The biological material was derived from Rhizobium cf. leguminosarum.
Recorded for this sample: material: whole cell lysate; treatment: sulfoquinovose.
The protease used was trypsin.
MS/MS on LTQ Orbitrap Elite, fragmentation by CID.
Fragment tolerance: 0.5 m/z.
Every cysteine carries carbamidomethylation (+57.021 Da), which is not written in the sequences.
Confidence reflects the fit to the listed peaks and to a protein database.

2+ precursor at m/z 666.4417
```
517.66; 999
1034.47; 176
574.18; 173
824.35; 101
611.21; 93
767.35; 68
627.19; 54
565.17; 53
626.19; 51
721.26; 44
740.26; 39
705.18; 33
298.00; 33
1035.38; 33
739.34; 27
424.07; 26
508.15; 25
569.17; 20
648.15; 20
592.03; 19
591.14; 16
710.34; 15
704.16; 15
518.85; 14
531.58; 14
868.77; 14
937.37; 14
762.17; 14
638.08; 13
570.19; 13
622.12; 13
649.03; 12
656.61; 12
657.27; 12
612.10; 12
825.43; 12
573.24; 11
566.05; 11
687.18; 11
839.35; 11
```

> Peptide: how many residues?
13 residues in total.

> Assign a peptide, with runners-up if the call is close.
1) ALLPLGGVPIILR [99%]

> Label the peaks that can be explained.
298.00 b(3), 508.15 b(5), 517.66 y(10)²⁺, 565.17 b(6), 566.05 b(6) iso1, 574.18 y(11)²⁺, 611.21 y(5), 612.10 y(5) iso1, 721.26 b(8), 767.35 y(7), 824.35 y(8), 825.43 y(8) iso1, 1034.47 y(10), 1035.38 y(10) iso1

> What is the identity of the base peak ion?
Peak at m/z 517.66, assigned y(10)²⁺: the last 10 residues (PLGGVPIILR), charge 2+.

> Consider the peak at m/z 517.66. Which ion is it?
Peak m/z 517.66 -> y(10)²⁺: the last 10 residues (PLGGVPIILR), charge 2+.

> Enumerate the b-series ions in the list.
b3, b5, b6 and b8.

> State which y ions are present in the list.
y5, y7, y8, y10 and y11.